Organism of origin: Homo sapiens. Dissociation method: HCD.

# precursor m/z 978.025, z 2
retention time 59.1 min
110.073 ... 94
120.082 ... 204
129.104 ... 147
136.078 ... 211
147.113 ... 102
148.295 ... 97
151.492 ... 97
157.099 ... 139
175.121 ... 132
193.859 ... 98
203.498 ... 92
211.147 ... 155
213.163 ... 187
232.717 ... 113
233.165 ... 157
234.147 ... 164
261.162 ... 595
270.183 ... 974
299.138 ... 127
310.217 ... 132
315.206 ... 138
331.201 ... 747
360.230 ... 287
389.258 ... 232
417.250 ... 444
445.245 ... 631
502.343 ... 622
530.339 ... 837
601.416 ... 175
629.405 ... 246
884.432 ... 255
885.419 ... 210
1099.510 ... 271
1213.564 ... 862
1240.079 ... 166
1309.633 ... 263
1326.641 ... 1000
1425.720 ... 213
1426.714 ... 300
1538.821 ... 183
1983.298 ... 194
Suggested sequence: GVLFLVLNSQFYENPSK
Probability correct: 0.99
Matched intensity: 86%; Backbone bonds with an ion: 12 of 16; Organism: Homo sapiens
Matched peaks: 120.08 -> imm. F, 129.10 -> a2, 136.08 -> imm. Y, 147.11 -> y1, 157.10 -> b2, 213.16 -> int. VL, 233.17 -> int. LF-28, 234.15 -> y2, 261.16 -> int. LF, 270.18 -> b3, 299.14 -> int. NPS, 331.20 -> y3, 360.23 -> int. VLF, 389.26 -> a4, 417.25 -> b4, 445.25 -> y4, 502.34 -> a5, 530.34 -> b5, 601.42 -> a6, 629.41 -> b6, 884.43 -> y7, 1099.51 -> y9, 1213.56 -> y10, 1309.63 -> y11-17, 1326.64 -> y11, 1425.72 -> y12, 1426.71 -> y12 isotope, 1538.82 -> y13